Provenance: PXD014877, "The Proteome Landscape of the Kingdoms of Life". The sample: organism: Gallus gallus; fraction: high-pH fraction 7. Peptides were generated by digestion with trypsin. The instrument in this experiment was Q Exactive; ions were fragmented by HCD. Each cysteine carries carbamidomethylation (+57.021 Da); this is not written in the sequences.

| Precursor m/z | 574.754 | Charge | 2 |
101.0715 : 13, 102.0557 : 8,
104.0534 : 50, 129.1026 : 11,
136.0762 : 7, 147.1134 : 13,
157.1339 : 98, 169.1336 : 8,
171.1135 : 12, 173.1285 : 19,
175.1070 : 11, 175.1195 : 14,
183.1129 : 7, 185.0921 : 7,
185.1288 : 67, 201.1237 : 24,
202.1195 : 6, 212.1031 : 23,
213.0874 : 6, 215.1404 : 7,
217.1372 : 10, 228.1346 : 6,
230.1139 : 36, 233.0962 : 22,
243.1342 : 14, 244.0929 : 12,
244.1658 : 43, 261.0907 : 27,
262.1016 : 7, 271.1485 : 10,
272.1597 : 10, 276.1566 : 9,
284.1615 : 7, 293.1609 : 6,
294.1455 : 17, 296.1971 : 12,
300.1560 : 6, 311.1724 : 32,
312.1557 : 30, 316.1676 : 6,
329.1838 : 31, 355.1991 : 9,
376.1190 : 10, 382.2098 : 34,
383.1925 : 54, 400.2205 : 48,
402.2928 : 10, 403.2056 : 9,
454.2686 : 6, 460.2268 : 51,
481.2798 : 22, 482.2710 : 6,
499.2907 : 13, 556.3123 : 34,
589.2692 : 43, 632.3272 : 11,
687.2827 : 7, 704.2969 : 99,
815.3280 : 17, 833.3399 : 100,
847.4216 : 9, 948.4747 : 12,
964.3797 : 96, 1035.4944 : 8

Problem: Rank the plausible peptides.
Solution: ALMEDEGGNGR
Certainty: confident
Other contenders: none found

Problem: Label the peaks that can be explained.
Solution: 175.12 (y1) | 403.21 (y4) | 460.23 (y5) | 589.27 (y6) | 704.30 (y7) | 833.34 (y8) | 964.38 (y9) | 185.13 (b2) | 316.17 (b3) | 815.33 (y8-H2O) | 157.13 (a2) | 233.10 (internal-ME-CO) | 244.09 (internal-EGG) | 261.09 (internal-ME) | 376.12 (internal-MED) | 102.06 (immonium E) | 104.05 (immonium M)

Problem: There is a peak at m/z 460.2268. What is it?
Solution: The peak at m/z 460.2268 belongs to y5, i.e. the last 5 residues (GGNGR), charge 1+.

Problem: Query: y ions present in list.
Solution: y1, y4, y5, y6, y7, y8 and y9.